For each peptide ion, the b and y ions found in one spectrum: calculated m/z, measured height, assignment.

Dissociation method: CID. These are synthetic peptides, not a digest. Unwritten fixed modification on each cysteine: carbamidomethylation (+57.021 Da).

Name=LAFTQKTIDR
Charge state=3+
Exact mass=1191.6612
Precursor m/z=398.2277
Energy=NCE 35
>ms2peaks
175.12; 1 = y(1)
185.13; 8 = b(2)
290.15; 1 = y(2)
380.72; 2 = y(6)²⁺
431.24; 5 = y(7)²⁺
504.28; 2 = y(4)
504.78; 100 = y(8)²⁺
540.30; 19 = y(9)²⁺

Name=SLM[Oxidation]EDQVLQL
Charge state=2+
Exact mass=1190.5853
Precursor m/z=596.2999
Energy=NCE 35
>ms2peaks
260.16; 50 = y(2)
373.24; 50 = y(3)
472.31; 80 = y(4)
477.20; 20 = b(4)
715.40; 20 = y(6)
720.29; 70 = b(6)
819.36; 100 = b(7)
844.44; 20 = y(7)
932.44; 90 = b(8)
1060.50; 50 = b(9)

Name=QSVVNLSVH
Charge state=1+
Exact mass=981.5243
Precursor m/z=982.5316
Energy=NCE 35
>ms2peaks
342.18; 30 = y(3)
414.23; 2 = b(4)
455.26; 19 = y(4)
569.30; 40 = y(5)
641.36; 16 = b(6)
668.37; 26 = y(6)
728.39; 26 = b(7)
767.44; 19 = y(7)
827.46; 100 = b(8)
854.47; 7 = y(8)

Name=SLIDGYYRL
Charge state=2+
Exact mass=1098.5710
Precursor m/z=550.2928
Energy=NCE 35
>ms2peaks
201.12; 38 = b(2)
288.20; 10 = y(2)
314.21; 25 = b(3)
429.23; 24 = b(4)
450.23; 53 = y(7)²⁺
451.27; 30 = y(3)
484.75; 79 = b(8)²⁺
486.26; 8 = b(5)
506.78; 5 = y(8)²⁺
614.33; 14 = y(4)
649.32; 12 = b(6)
671.35; 49 = y(5)
786.38; 100 = y(6)
812.38; 5 = b(7)
899.46; 73 = y(7)
968.48; 11 = b(8)

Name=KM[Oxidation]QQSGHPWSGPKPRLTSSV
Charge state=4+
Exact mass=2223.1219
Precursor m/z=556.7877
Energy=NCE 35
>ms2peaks
205.12; 2 = y(2)
276.14; 2 = b(2)
380.22; 3 = y(7)²⁺
393.20; 18 = y(4)
404.20; 1 = b(3)
407.19; 19 = b(7)²⁺
446.54; 1 = b(12)³⁺
471.26; 29 = y(13)³⁺
489.24; 2 = b(13)³⁺
492.80; 3 = y(9)²⁺
506.28; 3 = y(5)
516.95; 8 = y(14)³⁺
521.31; 6 = y(10)²⁺
532.25; 22 = b(4)
548.75; 33 = b(9)²⁺
564.82; 4 = y(11)²⁺
573.62; 1 = b(15)³⁺
611.32; 3 = b(16)³⁺
619.29; 3 = b(5)
620.78; 20 = b(11)²⁺
645.00; 18 = b(17)³⁺
650.34; 3 = y(18)³⁺
657.86; 6 = y(12)²⁺
662.38; 5 = y(6)
669.31; 7 = b(12)²⁺
674.01; 9 = b(18)³⁺
676.31; 15 = b(6)
699.35; 55 = y(19)³⁺
703.02; 49 = b(19)³⁺
706.39; 100 = y(13)²⁺
733.35; 4 = b(13)²⁺
759.44; 19 = y(7)
774.92; 5 = y(14)²⁺
803.43; 3 = y(15)²⁺
813.37; 9 = b(7)
846.94; 5 = y(16)²⁺
910.42; 1 = b(8)
984.58; 2 = y(9)

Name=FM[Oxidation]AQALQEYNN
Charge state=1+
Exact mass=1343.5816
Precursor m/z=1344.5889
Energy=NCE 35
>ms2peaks
494.21; 3 = b(4)
539.21; 4 = y(4)
565.24; 6 = b(5)
667.27; 17 = y(5)
678.33; 28 = b(6)
780.35; 16 = y(6)
806.39; 35 = b(7)
851.39; 8 = y(7)
935.43; 73 = b(8)
979.45; 10 = y(8)
1050.49; 12 = y(9)
1098.49; 72 = b(9)
1197.52; 2 = y(10)
1212.54; 100 = b(10)

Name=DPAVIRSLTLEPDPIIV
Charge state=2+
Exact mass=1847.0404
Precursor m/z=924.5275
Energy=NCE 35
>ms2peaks
383.19; 1 = b(4)
441.31; 7 = y(4)
533.82; 7 = b(10)²⁺
646.86; 13 = b(12)²⁺
652.38; 4 = b(6)
653.39; 36 = y(6)
733.43; 2 = y(13)²⁺
782.43; 61 = y(7)
782.97; 19 = y(14)²⁺
809.45; 22 = b(15)²⁺
852.49; 13 = b(8)
865.99; 56 = b(16)²⁺
867.01; 8 = y(16)²⁺
895.51; 10 = y(8)
953.54; 7 = b(9)
996.56; 12 = y(9)
1066.63; 100 = b(10)
1195.67; 54 = b(11)
1196.68; 31 = y(11)
1352.78; 2 = y(12)
1407.75; 8 = b(13)
1465.86; 2 = y(13)
1617.88; 1 = b(15)

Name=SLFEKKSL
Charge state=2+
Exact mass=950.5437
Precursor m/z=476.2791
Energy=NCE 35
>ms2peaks
201.12; 22 = b(2)
219.13; 9 = y(2)
303.17; 5 = b(5)²⁺
347.23; 10 = y(3)
348.19; 7 = b(3)
367.22; 9 = b(6)²⁺
376.22; 100 = y(6)²⁺
410.73; 13 = b(7)²⁺
432.76; 11 = y(7)²⁺
604.37; 19 = y(5)
605.33; 7 = b(5)
733.42; 23 = b(6)
751.43; 60 = y(6)
820.46; 3 = b(7)

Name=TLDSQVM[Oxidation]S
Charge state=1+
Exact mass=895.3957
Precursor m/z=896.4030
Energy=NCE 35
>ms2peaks
330.17; 3 = b(3)
352.15; 16 = y(3)
417.20; 4 = b(4)
480.21; 9 = y(4)
545.26; 20 = b(5)
567.24; 20 = y(5)
644.33; 100 = b(6)
682.27; 20 = y(6)
791.36; 64 = b(7)
795.36; 2 = y(7)